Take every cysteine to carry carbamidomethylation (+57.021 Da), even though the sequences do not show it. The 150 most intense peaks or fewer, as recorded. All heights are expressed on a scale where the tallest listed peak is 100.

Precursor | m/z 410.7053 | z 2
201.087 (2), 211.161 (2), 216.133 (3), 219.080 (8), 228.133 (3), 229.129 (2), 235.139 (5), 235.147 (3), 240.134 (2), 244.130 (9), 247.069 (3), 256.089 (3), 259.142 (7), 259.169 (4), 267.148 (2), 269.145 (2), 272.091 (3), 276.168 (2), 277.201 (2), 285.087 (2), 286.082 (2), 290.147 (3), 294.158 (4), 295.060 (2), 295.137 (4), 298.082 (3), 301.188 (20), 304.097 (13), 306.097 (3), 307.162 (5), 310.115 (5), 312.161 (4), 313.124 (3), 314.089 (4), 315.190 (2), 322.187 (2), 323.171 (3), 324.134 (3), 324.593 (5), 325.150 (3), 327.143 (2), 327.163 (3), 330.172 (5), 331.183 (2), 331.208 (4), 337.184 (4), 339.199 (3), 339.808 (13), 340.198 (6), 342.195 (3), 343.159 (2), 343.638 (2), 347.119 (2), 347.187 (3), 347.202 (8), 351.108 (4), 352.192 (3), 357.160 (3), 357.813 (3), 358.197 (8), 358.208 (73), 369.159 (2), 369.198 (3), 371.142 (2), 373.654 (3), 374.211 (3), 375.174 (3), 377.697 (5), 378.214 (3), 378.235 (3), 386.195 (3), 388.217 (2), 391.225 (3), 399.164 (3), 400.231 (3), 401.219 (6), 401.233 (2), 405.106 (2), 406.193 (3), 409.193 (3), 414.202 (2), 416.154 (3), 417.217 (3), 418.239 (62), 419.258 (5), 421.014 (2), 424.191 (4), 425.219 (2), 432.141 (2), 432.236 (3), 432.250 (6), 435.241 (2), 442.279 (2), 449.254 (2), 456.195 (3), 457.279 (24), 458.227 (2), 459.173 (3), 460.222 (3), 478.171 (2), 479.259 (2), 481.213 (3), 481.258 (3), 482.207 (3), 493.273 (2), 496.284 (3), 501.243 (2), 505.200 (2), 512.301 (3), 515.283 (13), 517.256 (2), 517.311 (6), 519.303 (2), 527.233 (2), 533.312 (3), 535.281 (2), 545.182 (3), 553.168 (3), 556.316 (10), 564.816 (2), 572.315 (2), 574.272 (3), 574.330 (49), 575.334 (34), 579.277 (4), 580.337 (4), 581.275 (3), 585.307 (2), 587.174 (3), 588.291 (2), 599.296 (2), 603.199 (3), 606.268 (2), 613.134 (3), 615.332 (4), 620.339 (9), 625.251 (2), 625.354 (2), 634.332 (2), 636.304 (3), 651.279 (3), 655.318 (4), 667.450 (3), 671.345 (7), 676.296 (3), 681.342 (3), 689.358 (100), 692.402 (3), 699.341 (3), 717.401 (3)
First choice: MDGVAATR (0.99)
PTMs: none
Elemental formula: C32H57N11O12S
Theoretical neutral mass: 819.3909 Da
Fragment ions: 276.168 (y2 +TR), 347.202 (y3 +A), 418.239 (y4 +A), 517.311 (y5 +V), 574.330 (y6 +G), 689.358 (y7 +D), 304.097 (b3 +MDG), 259.142 (y2-NH3), 330.172 (y3-NH3), 400.231 (y4-H2O), 401.219 (y4-NH3), 556.316 (y6-H2O), 671.345 (y7-H2O), 286.082 (b3-H2O), 456.195 (b5-H2O), 527.233 (b6-H2O), 219.080 (a2), 228.133 (int(GVA)), 244.130 (int(AAT)), 343.159 (int(DGVA)), 575.334 (y6 isotope)

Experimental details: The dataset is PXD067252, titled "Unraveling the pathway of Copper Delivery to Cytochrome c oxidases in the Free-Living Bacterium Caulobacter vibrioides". Source organism: Caulobacter vibrioides NA1000. Sample conditions: strain: NA1000; material: whole cells. The peptides come from proteins digested with trypsin. Mass spectrometer used: timsTOF Pro.